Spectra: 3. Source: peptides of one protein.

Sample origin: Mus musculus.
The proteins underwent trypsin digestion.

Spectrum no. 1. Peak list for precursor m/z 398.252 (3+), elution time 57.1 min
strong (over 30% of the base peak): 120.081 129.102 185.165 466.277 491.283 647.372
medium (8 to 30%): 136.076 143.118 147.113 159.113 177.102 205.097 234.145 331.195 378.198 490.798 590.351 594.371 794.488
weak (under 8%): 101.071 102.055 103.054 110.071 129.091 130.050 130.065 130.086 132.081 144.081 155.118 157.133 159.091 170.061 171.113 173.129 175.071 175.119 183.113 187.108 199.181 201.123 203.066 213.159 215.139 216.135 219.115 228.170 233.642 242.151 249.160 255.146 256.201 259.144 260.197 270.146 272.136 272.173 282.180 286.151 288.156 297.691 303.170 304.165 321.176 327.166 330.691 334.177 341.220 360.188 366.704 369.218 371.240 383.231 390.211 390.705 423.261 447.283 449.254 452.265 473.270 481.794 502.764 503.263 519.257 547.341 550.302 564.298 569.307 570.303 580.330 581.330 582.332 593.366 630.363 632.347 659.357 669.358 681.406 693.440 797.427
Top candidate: VISVTVKPPPR
P(correct): 99%
Peak assignments: 175.12 (y1) | 185.17 (a2) | 213.16 (b2) | 233.64 (y4 2+) | 255.15 (y2-NH3) | 270.15 (internal SVT-H2O) | 272.17 (y2) | 282.18 (b3-H2O) | 288.16 (internal SVT) | 297.69 (y5 2+) | 447.28 (y8 2+) | 449.25 (y4-NH3) | 466.28 (y4) | 481.79 (y9-H2O 2+) | 490.80 (y9 2+) | 547.34 (y10 2+) | 594.37 (y5) | 693.44 (y6) | 794.49 (y7)
Likely co-fragmented peptide: FGVLGSSK [z=2] - 147.11 (y1) | 205.10 (b2) | 234.15 (y2) | 304.17 (b3) | 321.18 (y3) | 378.20 (y4) | 491.28 (y5) | 590.35 (y6) | 647.37 (y7)

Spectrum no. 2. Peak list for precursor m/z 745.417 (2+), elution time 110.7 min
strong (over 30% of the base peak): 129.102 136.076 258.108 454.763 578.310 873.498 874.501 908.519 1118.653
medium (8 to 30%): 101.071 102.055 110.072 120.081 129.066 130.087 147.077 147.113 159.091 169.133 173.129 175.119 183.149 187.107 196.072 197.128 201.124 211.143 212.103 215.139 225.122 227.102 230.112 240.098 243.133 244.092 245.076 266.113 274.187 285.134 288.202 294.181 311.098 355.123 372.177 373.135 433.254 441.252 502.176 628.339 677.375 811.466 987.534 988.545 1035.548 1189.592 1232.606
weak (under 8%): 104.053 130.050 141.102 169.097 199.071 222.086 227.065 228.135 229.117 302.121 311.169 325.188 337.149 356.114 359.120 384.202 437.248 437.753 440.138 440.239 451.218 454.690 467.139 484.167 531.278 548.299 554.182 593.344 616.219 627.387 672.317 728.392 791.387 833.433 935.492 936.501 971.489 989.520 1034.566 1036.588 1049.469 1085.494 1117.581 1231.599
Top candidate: ELEPLPPSPLELR
P(correct): 99%
Peak assignments: 102.06 (a1) | 175.12 (y1) | 215.14 (a2) | 225.12 (b2-H2O) | 243.13 (b2) | 288.20 (y2) | 372.18 (b3) | 451.22 (b4-H2O) | 454.76 (y8 2+) | 627.39 (y5) | 811.47 (y7) | 908.52 (y8) | 1118.65 (y10)

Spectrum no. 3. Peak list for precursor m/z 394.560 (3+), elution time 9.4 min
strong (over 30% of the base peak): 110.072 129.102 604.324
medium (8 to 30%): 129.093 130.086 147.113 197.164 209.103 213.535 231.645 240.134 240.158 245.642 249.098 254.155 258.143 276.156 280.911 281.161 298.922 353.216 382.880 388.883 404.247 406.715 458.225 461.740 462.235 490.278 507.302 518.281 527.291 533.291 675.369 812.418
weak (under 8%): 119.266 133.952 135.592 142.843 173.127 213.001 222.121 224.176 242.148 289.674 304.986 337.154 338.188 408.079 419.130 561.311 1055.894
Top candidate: KLQHAAEKEK
P(correct): 99%
Peak assignments: 110.07 (Imm-H) | 129.10 (y1-H2O) | 130.09 (y1-NH3) | 147.11 (y1) | 209.10 (internal HA) | 224.18 (b2-H2O) | 242.15 (internal LQ) | 245.64 (b4-NH3 2+) | 254.16 (b4 2+) | 258.14 (y2-H2O) | 276.16 (y2) | 281.16 (b5-NH3 2+) | 289.67 (b5 2+) | 338.19 (y6 2+) | 353.22 (b3-NH3) | 388.88 (p-NH3 3+) | 404.25 (y3) | 406.72 (y7 2+) | 458.23 (internal AEKE) | 461.74 (y8-H2O 2+) | 462.24 (y8-NH3 2+) | 490.28 (b4-NH3) | 507.30 (b4) | 518.28 (b9 2+) | 527.29 (y9 2+) | 533.29 (y4) | 561.31 (b5-NH3) | 604.32 (y5) | 675.37 (y6) | 812.42 (y7)

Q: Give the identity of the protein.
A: Adhesion G protein-coupled receptor B1 (Adgrb1, Q3UHD1).